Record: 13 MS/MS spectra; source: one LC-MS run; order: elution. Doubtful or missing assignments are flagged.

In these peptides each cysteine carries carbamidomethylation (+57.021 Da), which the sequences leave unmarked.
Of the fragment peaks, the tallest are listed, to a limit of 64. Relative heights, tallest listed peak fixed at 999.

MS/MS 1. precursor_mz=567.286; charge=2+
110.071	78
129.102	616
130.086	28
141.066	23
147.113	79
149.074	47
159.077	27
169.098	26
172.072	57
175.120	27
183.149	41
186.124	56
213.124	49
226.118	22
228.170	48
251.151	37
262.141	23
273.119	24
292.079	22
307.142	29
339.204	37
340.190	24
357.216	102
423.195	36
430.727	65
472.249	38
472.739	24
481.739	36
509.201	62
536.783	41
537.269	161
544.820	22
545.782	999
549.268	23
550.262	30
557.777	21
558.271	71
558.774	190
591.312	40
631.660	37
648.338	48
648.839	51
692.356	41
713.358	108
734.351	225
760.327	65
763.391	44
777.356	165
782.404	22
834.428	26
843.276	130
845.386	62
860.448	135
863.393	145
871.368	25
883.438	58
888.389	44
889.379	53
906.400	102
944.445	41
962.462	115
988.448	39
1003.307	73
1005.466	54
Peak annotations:
ion	m/z
y1 +K	147.113
y2 +D	262.141
y4 +SC	509.201
y6 +PK[+43.0058]	777.356
y7 +E	906.400
y8 +V	1005.466
b2 +KV	228.170
b3 +E	357.216
y1-18	129.102
y1-17	130.086
y6-17	760.327
y7-18	888.389
y7-17	889.379
y8-17	988.448
b3-18	339.204
b3-17	340.190
precursor-18^2	558.271
precursor-17^2	558.774
Rank 1: KVEPK[+43.0058]SCDK [good, 85%] or other [speculative, 15%]

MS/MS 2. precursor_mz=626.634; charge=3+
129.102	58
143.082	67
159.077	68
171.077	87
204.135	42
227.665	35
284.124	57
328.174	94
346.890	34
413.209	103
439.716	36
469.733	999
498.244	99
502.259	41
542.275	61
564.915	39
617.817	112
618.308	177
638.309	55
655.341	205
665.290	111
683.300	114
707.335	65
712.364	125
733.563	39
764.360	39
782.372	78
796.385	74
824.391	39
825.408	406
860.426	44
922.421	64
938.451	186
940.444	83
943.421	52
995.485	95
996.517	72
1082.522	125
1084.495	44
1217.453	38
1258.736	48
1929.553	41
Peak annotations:
ion	m/z
y2 +GK	204.135
y7	655.341
y7^2	328.174
y8 +G	712.364
y9 +P[+15.9949]	825.408
y9^2	413.209
y10 +P[+15.9949]	938.451
y10^2	469.733
y11 +G	995.485
y11^2	498.244
y12 +S	1082.522
b2 +TG	159.077
b8	683.300
b9 +I	796.385
b11 +SG	940.444
y1-18	129.102
y7-17	638.309
b8-18	665.290
b11-18	922.421
internal GP[+15.9949]-28	143.082
internal GP[+15.9949]	171.077
internal GP[+15.9949]P[+15.9949]	284.124
Rank 1: TGP[+15.9949]P[+15.9949]GPSGISGP[+15.9949]P[+15.9949]GPP[+15.9949]GP[+15.9949]AGK [speculative, 10%] or TGPP[+15.9949]GP[+15.9949]SGISGP[+15.9949]P[+15.9949]GPP[+15.9949]GP[+15.9949]AGK [speculative, 10%] or TGP[+15.9949]P[+15.9949]GPSGISGP[+15.9949]P[+15.9949]GP[+15.9949]P[+15.9949]GPAGK [speculative, 10%] or TGPP[+15.9949]GP[+15.9949]SGISGP[+15.9949]P[+15.9949]GP[+15.9949]P[+15.9949]GPAGK [speculative, 10%] or other [tentative, 60%]

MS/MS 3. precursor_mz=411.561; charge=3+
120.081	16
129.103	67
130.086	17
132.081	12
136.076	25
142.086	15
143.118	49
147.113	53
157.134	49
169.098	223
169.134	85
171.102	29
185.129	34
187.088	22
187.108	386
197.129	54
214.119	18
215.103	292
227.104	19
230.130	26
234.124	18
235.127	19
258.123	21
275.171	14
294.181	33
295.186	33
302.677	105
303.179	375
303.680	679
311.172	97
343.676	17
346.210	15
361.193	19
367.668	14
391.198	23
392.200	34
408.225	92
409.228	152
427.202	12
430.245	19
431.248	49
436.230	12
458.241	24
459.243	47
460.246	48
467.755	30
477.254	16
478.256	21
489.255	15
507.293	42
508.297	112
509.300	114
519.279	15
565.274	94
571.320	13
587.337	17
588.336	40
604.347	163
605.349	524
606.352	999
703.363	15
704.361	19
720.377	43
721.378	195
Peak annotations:
ion	m/z
y1 +K	147.113
y3 +AG	275.171
y4 +A	346.210
y6 +AK[+43.0058]	588.336
y9^2 +PEY	489.255
b2 +AL	185.129
y1-18	129.103
y1-17	130.086
y2-17	187.108
y6-17	571.320
a2	157.134
Imm-Y	136.076
Rank 1: ALAPEYAK[+43.0058]AAGK [speculative, 35%] or other [fair, 65%]

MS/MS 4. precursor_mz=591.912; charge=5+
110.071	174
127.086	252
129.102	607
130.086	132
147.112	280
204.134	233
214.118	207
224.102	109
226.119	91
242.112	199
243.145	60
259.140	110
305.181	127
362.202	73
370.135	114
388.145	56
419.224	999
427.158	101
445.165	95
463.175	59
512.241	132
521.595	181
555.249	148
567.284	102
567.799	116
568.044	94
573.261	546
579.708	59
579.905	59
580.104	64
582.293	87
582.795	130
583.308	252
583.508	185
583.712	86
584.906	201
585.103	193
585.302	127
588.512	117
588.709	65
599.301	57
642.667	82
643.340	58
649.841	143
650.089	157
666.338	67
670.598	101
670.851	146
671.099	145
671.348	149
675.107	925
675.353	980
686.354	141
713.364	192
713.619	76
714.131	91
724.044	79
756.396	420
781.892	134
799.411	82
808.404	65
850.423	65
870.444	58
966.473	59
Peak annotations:
ion	m/z
y1 +K	147.112
y10^2	599.301
y12^2 +LD	713.364
y13^2 +H	781.892
y13^3	521.595
y14^2 +H	850.423
y14^3	567.284
y16^3 +II	642.667
y17^3 +M	686.354
y18^3 +L	724.044
y19^3 +P	756.396
b2 +SK[+43.0058]	259.140
y1-18	129.102
y1-17	130.086
b2-17	242.112
b6-18	671.348
precursor-17^5	588.512
Imm-H	110.071
precursor-17^5+i	588.709
Rank 1: SK[+43.0058]TSNKPLMIIHHLDECPHSQALKK [speculative, 35%] or other [fair, 65%]

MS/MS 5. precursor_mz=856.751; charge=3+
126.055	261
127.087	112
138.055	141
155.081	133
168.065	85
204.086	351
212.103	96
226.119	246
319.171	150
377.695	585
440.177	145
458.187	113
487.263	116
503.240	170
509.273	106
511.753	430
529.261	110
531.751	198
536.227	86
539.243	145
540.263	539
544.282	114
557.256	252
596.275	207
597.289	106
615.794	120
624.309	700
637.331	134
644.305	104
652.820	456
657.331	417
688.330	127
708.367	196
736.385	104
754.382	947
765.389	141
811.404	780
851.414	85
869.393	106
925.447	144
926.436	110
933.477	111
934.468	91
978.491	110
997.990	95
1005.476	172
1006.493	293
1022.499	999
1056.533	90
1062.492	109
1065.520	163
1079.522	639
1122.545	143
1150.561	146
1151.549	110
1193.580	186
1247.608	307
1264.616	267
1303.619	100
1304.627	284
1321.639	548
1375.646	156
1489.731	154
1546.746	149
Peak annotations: nothing assigned
Rank 1: unknown

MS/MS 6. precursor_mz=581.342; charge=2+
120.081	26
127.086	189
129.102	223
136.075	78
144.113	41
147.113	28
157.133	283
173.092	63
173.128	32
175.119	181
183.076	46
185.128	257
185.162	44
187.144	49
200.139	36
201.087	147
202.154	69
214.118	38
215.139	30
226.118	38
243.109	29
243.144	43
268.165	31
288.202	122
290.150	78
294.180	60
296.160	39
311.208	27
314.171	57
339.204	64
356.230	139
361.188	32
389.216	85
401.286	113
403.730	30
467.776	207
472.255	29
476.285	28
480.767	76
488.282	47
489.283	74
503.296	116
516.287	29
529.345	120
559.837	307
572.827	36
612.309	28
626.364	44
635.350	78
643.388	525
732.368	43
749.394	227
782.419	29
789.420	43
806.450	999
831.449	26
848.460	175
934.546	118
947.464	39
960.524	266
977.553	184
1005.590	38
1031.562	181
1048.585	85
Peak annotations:
ion	m/z
y1 +R	175.119
y2 +L	288.202
y3 +L	401.286
y4 +Q	529.345
y5 +N	643.388
y6 +Y	806.450
y6^2	403.730
y7 +K[+43.0058]	977.553
y7^2	489.283
y8 +A	1048.585
b2 +LA	185.128
b3 +K[+43.0058]	356.230
y5-17	626.364
y6-17	789.420
y7-17	960.524
y7-17^2	480.767
y8-17	1031.562
y8-17^2	516.287
b3-17	339.204
a2	157.133
precursor-17^2	572.827
internal NQ	243.109
internal AK[+43.0058]	243.144
Imm-Y	136.075
Rank 1: LAK[+43.0058]YNQLLR [good, 90%]

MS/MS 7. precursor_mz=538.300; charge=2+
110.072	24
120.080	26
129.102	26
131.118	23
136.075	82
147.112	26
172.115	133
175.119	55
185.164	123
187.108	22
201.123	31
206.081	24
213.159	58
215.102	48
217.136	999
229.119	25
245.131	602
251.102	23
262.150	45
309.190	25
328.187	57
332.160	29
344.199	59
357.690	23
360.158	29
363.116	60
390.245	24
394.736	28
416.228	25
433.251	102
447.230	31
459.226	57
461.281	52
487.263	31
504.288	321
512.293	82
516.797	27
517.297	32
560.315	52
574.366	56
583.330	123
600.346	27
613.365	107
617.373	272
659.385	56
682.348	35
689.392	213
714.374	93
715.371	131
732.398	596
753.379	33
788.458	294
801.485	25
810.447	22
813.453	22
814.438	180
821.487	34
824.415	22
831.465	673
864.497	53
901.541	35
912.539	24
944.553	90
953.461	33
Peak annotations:
ion	m/z
y1 +R	175.119
y2 +S	262.150
y3 +K[+43.0058]	433.251
y4 +A	504.288
y5 +L	617.373
y5^2	309.190
y6 +D	732.398
y7 +V	831.465
y8 +L	944.553
b2 +ML	245.131
b3 +V	344.199
b4 +D	459.226
b7 +LAK[+43.0058]	814.438
y3-17	416.228
y4-17	487.263
y5-17	600.346
y6-17	715.371
y7-18	813.453
a2	217.136
internal LV-28	185.164
internal VD-28	187.108
internal DL-28	201.123
internal LV	213.159
internal VD	215.102
internal DL	229.119
internal LVD	328.187
Rank 1: MLVDLAK[+43.0058]SR [good, 90%]

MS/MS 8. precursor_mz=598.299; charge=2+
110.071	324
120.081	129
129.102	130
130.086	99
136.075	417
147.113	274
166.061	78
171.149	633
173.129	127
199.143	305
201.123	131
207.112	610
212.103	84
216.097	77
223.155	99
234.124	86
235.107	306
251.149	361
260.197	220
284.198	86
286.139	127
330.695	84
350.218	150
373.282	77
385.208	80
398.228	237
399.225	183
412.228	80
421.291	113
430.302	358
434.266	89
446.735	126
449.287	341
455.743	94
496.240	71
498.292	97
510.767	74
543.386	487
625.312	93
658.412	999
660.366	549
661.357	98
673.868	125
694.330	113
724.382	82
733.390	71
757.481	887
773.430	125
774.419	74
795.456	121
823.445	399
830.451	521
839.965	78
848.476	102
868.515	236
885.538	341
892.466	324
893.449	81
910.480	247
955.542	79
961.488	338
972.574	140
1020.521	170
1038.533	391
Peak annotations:
ion	m/z
y1 +K	147.113
y7	773.430
y8 +G	830.451
y9 +M	961.488
b2 +SF	235.107
y1-18	129.102
y1-17	130.086
a2	207.112
Imm-F	120.081
Rank 1: SFMGLGQAAWK [fair, 75%] or other [speculative, 25%]

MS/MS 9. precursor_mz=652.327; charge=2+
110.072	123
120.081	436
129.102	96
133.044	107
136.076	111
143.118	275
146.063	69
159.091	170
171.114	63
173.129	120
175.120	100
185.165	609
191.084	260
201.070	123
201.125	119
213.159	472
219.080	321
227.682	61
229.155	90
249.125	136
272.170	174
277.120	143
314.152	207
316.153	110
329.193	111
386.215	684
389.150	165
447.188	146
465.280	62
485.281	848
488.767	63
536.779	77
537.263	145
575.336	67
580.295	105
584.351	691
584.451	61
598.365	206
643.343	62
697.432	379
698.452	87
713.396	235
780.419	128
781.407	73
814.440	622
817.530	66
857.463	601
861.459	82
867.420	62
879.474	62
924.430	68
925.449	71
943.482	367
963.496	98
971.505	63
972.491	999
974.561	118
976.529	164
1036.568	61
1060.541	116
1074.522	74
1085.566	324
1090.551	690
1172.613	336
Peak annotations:
ion	m/z
y1 +R	175.120
y2 +P	272.170
y3 +G	329.193
y4 +G	386.215
y5 +V	485.281
y6 +V	584.351
y7 +L	697.432
y8 +C	857.463
y9 +D	972.491
y10 +L	1085.566
y11 +S	1172.613
b2 +MS	219.080
b4 +LD	447.188
b2-18	201.070
b3-18	314.152
a2	191.084
internal SL-28	173.129
internal LV-28	185.165
internal SL	201.125
internal LV	213.159
internal LDC	389.150
Imm-C(cam)	133.044
Rank 1: MSLDCLVVGGPR [firm, 99%]

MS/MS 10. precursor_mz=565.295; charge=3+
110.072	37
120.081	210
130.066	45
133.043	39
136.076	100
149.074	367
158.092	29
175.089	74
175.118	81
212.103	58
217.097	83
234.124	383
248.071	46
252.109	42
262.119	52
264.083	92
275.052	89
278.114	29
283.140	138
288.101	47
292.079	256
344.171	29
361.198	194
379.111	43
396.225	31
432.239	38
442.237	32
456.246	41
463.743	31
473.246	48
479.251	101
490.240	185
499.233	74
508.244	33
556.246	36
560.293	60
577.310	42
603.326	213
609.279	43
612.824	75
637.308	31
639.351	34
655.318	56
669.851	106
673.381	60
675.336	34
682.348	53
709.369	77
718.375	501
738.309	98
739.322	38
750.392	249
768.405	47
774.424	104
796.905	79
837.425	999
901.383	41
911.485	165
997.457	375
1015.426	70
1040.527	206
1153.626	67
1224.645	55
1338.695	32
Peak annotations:
ion	m/z
y5	682.348
y7^2 +PF	463.743
b4	508.244
b5 +F	655.318
b6 +L	768.405
y4-18	577.310
b4-18	490.240
b5-18	637.308
b6-18	750.392
Imm-H	110.072
Imm-F	120.081
Imm-Y	136.076
Rank 1: EQHLFLPFSYKNK[+43.0058] [speculative, 35%] or other [fair, 65%]

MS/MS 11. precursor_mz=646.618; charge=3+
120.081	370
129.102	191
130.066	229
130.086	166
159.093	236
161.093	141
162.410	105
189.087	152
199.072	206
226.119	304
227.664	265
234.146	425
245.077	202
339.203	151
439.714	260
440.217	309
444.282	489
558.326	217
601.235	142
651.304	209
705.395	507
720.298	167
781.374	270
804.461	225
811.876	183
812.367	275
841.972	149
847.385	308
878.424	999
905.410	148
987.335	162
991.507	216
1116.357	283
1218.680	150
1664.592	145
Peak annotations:
ion	m/z
y2 +SK	234.146
y4 +PI	444.282
y5 +N	558.326
y6 +F	705.395
y7 +V	804.461
y10^2 +WCE[+21.9819]	651.304
y13^2 +GTY	811.876
y14^2 +A	847.385
b2 +ED	245.077
y1-18	129.102
y1-17	130.086
b9-18	1116.357
Imm-F	120.081
Imm-W	159.093
Rank 1: EDAGTYWCEVFNPISK and a sodium ion in place of a proton (+21.982 Da), position not fixed by the fragments [good, 90%]

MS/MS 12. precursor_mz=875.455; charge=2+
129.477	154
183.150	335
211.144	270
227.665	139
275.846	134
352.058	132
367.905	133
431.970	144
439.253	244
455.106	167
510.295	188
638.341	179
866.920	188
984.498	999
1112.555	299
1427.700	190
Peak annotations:
ion	m/z
y7	984.498
y8 +Q	1112.555
b2 +PL	211.144
b4 +LD	439.253
b5 +A	510.295
b6 +Q	638.341
a2	183.150
Rank 1: PLLDAQQPCYLLYR [good, 90%]

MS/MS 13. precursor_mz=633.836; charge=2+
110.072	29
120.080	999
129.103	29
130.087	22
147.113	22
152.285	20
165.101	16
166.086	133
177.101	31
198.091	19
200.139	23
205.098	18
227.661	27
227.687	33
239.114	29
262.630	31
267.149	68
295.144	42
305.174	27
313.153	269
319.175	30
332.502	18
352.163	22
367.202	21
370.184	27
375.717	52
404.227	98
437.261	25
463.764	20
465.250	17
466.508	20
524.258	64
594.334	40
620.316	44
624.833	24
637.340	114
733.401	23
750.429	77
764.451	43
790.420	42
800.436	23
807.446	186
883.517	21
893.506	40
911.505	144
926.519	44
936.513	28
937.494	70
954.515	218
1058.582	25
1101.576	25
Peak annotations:
ion	m/z
y1 +F	166.086
y2 +F	313.153
b2 +HT	239.114
b5 +GGK[+43.0058]	524.258
b5^2	262.630
b6 +I	637.340
b6^2	319.175
b7 +L	750.429
b7^2	375.717
b8 +G	807.446
b8^2	404.227
b9 +F	954.515
b10 +F	1101.576
y2-18	295.144
b6-17	620.316
b7-17	733.401
b7-17^2	367.202
b8-17	790.420
b9-18	936.513
b9-17	937.494
a9	926.519
precursor-18^2	624.833
internal GF-28	177.101
internal GF	205.098
internal GFF	352.163
internal LGFF	465.250
Imm-H	110.072
Imm-F	120.080
Rank 1: HTGGK[+43.0058]ILGFFF [good, 90%]

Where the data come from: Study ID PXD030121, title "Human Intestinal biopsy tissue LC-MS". Sampled organism(s): Homo sapiens. Sample conditions: material: colon biopsy tissue; clinical group: severe ulcerative colitis; treatment: none (no infliximab history). Peptides were generated by digestion with trypsin. Data were collected with HCD fragmentation on Orbitrap Exploris 480.